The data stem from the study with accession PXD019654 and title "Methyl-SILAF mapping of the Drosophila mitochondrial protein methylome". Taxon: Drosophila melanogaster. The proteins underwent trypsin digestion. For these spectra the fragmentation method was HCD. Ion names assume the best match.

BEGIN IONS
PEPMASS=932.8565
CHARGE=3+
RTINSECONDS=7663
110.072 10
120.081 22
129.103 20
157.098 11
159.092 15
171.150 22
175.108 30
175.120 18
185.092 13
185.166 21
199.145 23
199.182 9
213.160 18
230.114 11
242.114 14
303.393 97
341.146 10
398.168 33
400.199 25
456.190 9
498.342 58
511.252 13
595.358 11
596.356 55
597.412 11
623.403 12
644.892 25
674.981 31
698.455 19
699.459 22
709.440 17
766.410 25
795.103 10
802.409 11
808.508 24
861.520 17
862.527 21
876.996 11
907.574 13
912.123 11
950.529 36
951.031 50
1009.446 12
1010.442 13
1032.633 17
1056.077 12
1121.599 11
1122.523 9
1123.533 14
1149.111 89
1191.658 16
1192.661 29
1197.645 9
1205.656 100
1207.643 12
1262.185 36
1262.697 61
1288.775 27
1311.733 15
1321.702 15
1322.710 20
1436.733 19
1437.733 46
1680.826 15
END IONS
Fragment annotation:
| m/z | ion |
|---|---|
| 175.108 | y2 +VG |
| 623.403 | b6 |
| 595.358 | b11++ |
| 1288.775 | b12 +V |
| 644.892 | b12++ |
| 876.996 | b16++ |
| 950.529 | b17++ +F |
| 1056.077 | b19++ +PN |
| 1149.111 | b21++ +EG |
| 1205.656 | b22++ +L |
| 1262.185 | b23++ +L |
| 1311.733 | b24++ +V |
| 157.098 | y2-H2O |
| 341.146 | internal PNE |
| 398.168 | internal PNEG |
| 511.252 | internal PNEGL |
| 110.072 | immonium H |
| 120.081 | immonium F |
| 951.031 | b17++ isotope |
| 1262.697 | b23++ isotope |
Ranking: {"IRKGPAPLNLEVPTHEFPNEGLLVVG": "90%"}
Modifications: none
Precursor error: +5.1 ppm
Matched intensity: 40%
Source protein: Cytochrome b-c1 complex subunit Rieske, mitochondrial (RFeSP, Q9VQ29)
Protein positions: 205-230
Organism: Drosophila melanogaster